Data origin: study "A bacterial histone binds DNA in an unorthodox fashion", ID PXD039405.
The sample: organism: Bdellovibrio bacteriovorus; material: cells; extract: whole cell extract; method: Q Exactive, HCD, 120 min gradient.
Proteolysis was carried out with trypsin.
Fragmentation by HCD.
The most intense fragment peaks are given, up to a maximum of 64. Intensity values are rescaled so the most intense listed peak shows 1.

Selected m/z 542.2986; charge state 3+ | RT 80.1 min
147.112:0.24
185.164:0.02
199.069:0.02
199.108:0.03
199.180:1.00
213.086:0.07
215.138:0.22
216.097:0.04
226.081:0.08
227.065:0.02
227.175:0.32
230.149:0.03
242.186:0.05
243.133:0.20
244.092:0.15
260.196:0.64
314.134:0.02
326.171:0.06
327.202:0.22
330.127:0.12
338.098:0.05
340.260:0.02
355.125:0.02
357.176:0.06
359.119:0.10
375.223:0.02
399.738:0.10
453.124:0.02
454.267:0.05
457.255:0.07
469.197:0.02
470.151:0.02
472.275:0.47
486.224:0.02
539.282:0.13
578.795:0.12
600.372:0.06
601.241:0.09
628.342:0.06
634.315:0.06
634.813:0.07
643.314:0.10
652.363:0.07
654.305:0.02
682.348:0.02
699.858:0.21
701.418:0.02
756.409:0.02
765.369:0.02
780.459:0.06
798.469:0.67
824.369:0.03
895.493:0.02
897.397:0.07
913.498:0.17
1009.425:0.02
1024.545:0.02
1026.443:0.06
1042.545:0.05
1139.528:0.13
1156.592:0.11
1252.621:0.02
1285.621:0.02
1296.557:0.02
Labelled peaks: 199.18 = a(2); 798.47 = y(7); 260.20 = y(2); 472.28 = y(4); 227.18 = b(2); 147.11 = y(1); 215.14 = int(LE-CO); 327.20 = int(PTK); 699.86 = y(12)^2; 243.13 = int(LE); 913.50 = y(8); 244.09 = int(EN); 539.28 = int(PTKPD); 578.80 = y(10)^2; 1156.59 = y(10); 359.12 = int(NED); 399.74 = y(7)^2; 643.31 = y(11)^2; 226.08 = int(EN-H2O); 652.36 = int(PTKPDL); 213.09 = int(DP); 457.26 = y(8)^2; 634.81 = y(11)-H2O^2 M+1; 326.17 = int(PDL); 600.37 = y(5); 780.46 = y(7)-H2O; 357.18 = int(LEN); 634.32 = y(11)-H2O^2; 242.19 = y(2)-H2O; 1042.55 = y(9); 454.27 = y(4)-H2O; 216.10 = int(EN-CO); 199.11 = int(PT); 230.15 = int(TK); 701.42 = y(6); 375.22 = y(3); 1285.62 = y(11); 314.13 = int(DPT); 895.49 = y(8)-H2O; 340.26 = b(3); 756.41 = y(13)^2
Top candidate: LILENEDPTKPDLK (secure)
Modified residues: none
Theoretical neutral mass: 1623.8720 Da
Explained intensity: 87%
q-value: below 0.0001
From protein: Adventurous gliding motility protein U (B9G79_11430, A0A1Z3N9J3)